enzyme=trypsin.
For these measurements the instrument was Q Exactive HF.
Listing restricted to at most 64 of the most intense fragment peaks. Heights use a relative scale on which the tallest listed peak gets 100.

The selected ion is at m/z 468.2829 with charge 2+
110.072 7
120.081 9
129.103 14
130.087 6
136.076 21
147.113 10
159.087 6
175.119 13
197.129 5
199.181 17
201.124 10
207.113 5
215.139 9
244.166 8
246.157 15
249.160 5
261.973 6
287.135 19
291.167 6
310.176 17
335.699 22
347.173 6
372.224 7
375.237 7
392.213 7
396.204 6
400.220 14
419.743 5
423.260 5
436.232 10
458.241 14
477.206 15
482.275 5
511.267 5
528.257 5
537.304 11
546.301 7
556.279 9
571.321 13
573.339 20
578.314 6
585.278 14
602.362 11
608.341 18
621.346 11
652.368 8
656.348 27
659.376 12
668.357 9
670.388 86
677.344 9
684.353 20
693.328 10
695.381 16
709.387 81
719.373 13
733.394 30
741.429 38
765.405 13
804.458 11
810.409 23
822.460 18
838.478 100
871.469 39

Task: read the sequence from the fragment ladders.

The precursor's neutral mass is 934.551 Da, given m/z 468.2829 and charge 2+.

y series, read from the C-terminus, beginning at water plus a proton (19.018):
y1 147.113: +128.095 = K
y2 310.176: +163.063 = Y
y3 423.260: +113.084 = L/I
y4 537.304: +114.044 = N
y5 608.341: +71.037 = A
y6 709.387: +101.046 = T
Whole peptide (MH+) minus the last y ion: 226.17 = perhaps L/I + L/I

These singly charged ions give only part of the sequence: [gap 226.17]TANLYK. L is written for L/I.

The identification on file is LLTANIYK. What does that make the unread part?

226.17 = LL (calculated 226.168)
Whole peptide: calculated 934.549 Da, measured 934.551.

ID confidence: secure, 99%
Annotated peaks: 129.10 y1-H2O | 130.09 y1-NH3 | 136.08 Imm-Y | 147.11 y1 | 199.18 a2 | 287.14 internal TAN | 310.18 y2 | 400.22 internal LTAN | 423.26 y3 | 537.30 y4 | 608.34 y5 | 709.39 y6 | 804.46 y7-H2O